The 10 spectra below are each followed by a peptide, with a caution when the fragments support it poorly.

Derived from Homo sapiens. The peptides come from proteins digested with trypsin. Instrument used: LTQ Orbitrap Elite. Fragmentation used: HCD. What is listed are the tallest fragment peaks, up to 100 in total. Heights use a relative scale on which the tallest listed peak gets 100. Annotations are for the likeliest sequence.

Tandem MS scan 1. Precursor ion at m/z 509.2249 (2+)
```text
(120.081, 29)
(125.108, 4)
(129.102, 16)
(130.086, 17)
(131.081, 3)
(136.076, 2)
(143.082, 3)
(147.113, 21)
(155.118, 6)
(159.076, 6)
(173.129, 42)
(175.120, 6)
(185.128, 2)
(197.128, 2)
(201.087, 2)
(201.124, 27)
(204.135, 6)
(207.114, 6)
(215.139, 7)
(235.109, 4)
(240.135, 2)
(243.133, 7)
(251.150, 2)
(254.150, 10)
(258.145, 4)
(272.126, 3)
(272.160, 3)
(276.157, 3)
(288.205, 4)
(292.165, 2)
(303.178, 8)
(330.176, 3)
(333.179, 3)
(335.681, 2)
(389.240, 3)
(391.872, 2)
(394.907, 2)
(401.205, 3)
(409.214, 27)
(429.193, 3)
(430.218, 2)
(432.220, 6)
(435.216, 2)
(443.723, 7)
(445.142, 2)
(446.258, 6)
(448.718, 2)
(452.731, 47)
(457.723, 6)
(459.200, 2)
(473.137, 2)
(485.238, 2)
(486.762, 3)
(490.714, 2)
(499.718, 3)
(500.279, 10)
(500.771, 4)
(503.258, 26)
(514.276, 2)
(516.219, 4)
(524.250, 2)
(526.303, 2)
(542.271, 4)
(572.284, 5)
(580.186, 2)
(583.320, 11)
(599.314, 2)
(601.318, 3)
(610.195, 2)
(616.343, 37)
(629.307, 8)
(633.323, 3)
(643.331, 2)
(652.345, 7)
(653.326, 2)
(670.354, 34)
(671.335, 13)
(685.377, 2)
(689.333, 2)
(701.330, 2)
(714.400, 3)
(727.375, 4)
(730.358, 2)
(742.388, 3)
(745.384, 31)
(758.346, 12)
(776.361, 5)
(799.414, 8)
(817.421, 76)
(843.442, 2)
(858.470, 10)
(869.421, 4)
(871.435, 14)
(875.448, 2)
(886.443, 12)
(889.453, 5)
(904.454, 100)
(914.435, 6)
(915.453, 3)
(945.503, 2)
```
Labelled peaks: -
Ranking: none found
Neutral mass: 1016.435 Da

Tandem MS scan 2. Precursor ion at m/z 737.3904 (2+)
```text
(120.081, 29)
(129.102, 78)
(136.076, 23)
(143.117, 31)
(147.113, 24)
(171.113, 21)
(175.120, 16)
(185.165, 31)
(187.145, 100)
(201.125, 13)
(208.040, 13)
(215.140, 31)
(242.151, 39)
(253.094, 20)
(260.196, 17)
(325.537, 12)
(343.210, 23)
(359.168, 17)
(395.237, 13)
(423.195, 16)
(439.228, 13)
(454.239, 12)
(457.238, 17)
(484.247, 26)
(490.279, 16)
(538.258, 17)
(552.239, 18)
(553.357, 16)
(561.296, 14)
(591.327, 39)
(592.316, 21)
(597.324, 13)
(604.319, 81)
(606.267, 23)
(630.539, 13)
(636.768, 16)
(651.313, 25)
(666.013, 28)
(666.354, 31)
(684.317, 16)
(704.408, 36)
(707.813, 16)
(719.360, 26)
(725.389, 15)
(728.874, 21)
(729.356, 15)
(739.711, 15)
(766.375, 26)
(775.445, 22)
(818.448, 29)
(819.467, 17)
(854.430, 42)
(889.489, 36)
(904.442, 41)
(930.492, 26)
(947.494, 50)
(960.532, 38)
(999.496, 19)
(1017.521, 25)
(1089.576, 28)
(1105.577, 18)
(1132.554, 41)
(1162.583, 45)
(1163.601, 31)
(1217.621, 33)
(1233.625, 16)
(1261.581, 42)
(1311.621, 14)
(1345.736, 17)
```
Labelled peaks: -
Ranking: not identified
Neutral mass: 1472.766 Da

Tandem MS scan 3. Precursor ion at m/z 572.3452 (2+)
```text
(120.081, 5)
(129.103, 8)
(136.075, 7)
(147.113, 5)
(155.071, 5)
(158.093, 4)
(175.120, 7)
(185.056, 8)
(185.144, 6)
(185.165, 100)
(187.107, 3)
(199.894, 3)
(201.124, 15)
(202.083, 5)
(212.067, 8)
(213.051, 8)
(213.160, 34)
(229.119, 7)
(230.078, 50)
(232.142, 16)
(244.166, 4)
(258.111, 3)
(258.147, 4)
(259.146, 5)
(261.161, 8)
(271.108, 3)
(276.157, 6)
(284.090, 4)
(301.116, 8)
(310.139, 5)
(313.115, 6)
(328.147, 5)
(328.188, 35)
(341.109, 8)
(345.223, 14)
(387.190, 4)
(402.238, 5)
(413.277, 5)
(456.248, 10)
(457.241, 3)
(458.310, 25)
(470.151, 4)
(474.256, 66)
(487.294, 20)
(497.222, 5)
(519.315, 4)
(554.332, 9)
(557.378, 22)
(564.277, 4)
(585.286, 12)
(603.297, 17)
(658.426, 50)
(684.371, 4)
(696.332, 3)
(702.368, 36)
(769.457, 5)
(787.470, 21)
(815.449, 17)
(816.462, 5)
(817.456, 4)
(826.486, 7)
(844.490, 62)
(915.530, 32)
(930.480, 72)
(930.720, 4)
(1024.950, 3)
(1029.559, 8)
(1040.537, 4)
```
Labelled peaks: -
Ranking: not identified
Neutral mass: 1142.676 Da

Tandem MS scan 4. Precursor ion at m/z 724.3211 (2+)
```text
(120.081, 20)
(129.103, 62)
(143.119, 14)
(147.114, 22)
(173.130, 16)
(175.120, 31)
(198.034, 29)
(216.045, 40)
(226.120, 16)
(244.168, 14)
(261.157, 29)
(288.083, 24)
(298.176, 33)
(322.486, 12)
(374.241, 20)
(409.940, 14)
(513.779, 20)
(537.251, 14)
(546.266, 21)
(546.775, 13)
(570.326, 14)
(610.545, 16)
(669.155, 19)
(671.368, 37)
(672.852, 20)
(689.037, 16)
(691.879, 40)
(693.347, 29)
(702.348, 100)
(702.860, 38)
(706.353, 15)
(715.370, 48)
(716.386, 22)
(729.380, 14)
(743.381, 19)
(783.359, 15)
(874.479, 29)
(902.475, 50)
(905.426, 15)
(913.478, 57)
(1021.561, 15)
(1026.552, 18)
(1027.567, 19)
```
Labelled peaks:
129.10	y1-18
147.11	y1
261.16	y2
288.08	b3
374.24	y3
902.48	y7
Ranking:
- GDDEEWNEVLNK: 90%
Calculated mass: 1446.6263 Da
Bonds covered: 5 of 11
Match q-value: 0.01
Neutral mass: 1446.628 Da

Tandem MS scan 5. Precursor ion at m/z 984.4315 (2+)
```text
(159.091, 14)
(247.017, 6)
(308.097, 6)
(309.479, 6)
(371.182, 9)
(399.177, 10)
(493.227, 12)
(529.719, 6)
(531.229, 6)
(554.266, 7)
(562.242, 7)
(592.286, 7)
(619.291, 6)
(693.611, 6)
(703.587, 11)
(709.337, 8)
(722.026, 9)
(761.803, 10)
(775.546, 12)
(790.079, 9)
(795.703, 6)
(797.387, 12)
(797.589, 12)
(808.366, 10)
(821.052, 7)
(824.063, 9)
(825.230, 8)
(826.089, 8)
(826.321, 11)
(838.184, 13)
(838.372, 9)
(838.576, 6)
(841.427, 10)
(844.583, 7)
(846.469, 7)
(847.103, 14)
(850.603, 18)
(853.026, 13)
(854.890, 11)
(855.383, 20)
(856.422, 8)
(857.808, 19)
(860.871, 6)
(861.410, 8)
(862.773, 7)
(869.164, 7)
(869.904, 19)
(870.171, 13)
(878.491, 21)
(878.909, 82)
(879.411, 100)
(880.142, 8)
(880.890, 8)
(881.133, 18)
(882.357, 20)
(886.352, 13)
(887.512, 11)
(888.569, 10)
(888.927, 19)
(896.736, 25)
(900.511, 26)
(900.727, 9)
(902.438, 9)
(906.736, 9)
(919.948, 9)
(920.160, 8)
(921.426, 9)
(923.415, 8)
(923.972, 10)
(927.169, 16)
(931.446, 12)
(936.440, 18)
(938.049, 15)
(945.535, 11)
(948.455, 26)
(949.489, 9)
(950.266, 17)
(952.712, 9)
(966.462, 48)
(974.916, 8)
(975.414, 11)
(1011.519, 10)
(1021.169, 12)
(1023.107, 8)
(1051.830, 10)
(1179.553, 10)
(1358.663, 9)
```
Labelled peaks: -
Ranking: none found
Neutral mass: 1966.848 Da

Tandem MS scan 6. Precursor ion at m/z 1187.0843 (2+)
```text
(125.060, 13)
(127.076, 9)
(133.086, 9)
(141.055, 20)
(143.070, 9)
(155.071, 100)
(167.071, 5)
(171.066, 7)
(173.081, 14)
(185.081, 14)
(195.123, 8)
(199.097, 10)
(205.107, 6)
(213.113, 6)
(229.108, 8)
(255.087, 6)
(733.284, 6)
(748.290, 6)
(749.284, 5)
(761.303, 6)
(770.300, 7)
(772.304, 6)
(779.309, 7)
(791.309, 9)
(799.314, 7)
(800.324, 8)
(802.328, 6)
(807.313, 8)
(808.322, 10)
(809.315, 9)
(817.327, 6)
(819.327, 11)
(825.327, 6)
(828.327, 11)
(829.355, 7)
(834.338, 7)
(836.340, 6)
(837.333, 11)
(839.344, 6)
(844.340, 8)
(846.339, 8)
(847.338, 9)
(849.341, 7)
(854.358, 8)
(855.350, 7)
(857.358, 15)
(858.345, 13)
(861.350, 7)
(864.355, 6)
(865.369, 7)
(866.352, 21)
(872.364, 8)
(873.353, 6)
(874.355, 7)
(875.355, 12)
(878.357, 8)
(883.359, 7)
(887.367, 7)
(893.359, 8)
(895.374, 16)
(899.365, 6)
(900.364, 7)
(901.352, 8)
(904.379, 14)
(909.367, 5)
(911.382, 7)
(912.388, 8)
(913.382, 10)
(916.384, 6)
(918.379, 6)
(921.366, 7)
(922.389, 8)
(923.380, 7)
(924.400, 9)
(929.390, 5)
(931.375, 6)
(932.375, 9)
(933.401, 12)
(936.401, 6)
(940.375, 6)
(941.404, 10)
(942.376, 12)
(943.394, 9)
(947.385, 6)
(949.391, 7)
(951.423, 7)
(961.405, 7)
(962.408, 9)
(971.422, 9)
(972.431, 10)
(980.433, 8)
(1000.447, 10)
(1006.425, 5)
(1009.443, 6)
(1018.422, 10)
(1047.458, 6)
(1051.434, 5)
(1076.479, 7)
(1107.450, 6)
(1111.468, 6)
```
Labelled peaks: -
Ranking: no confident match
Neutral mass: 2372.154 Da

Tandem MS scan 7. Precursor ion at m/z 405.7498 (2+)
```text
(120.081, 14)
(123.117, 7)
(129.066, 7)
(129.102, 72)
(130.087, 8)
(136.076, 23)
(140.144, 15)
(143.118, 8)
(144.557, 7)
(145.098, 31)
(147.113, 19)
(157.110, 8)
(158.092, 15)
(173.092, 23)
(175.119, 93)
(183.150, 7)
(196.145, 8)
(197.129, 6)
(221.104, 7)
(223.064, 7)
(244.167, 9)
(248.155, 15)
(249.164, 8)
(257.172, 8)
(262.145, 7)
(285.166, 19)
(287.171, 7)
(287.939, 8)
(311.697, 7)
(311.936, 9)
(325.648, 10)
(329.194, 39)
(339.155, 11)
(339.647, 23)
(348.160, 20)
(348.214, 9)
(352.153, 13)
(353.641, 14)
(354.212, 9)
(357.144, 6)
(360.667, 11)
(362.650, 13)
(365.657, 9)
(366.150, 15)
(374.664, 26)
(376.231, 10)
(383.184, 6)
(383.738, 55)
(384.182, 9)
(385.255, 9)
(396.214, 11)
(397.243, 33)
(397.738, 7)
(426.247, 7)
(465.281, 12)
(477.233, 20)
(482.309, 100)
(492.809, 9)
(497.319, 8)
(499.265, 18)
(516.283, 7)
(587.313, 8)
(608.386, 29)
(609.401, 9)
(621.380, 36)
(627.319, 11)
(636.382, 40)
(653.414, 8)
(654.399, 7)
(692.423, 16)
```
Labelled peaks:
145.10	a2
157.11	y1-18
158.09	y1-17
173.09	b2
175.12	y1
329.19	b3
385.26	y3
426.25	b4
465.28	y4-17
482.31	y4
608.39	a6
621.38	y5-17
636.38	b6
692.42	y6-17
Ranking:
- TARPPLR: 40%
- something else: 60%
Neutral mass: 809.485 Da

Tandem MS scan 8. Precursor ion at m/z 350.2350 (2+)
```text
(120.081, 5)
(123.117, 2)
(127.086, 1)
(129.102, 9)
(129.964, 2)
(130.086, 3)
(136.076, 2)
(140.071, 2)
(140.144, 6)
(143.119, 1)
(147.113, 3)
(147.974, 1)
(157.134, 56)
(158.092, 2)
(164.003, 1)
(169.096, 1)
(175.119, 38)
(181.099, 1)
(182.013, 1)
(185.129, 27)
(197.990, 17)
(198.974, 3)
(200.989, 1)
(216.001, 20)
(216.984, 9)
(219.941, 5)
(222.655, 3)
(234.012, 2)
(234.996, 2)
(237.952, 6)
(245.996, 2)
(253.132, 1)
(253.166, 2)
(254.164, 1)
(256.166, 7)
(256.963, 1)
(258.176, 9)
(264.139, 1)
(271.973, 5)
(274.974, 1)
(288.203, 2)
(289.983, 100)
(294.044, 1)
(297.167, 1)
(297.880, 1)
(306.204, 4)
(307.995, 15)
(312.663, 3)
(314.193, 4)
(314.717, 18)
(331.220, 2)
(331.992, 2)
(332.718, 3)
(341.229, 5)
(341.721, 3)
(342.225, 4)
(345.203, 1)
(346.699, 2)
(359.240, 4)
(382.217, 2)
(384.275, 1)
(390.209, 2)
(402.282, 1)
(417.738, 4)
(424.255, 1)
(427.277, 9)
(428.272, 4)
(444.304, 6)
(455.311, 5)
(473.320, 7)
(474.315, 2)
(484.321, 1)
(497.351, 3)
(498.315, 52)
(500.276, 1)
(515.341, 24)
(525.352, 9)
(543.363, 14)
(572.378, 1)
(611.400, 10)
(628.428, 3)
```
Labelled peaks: -
Ranking: no peptide assigned
Neutral mass: 698.455 Da

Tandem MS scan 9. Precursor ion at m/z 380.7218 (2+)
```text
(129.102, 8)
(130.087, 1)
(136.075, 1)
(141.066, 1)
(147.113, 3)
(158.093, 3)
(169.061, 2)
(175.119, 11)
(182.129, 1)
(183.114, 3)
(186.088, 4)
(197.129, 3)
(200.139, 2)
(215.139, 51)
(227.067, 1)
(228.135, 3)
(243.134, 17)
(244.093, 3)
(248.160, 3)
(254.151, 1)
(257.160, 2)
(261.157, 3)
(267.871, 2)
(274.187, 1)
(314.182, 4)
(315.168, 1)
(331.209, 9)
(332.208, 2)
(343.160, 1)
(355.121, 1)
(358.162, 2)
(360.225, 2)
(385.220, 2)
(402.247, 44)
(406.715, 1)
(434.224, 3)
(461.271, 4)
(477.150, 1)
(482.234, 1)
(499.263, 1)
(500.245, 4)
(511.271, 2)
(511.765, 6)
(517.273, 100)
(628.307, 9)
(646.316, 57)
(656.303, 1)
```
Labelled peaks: -
Ranking: no reliable match
Neutral mass: 759.429 Da

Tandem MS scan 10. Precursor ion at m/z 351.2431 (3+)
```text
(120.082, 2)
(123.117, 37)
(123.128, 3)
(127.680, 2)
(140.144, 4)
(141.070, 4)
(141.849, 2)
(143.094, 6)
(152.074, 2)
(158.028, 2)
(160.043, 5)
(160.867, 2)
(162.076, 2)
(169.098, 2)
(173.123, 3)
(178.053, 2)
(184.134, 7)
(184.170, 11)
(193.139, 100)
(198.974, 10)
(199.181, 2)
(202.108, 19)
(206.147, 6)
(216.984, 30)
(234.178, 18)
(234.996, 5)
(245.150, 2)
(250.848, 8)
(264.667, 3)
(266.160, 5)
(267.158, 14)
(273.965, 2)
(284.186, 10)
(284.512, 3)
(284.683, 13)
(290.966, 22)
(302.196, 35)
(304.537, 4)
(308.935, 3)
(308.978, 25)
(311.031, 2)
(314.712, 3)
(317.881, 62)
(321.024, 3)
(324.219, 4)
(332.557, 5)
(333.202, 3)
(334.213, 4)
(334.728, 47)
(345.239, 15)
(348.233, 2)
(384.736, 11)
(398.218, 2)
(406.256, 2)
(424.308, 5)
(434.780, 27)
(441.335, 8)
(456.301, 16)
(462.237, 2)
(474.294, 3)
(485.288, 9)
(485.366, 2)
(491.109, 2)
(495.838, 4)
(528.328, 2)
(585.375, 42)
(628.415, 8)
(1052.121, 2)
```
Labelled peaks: -
Ranking: unidentified
Neutral mass: 1050.707 Da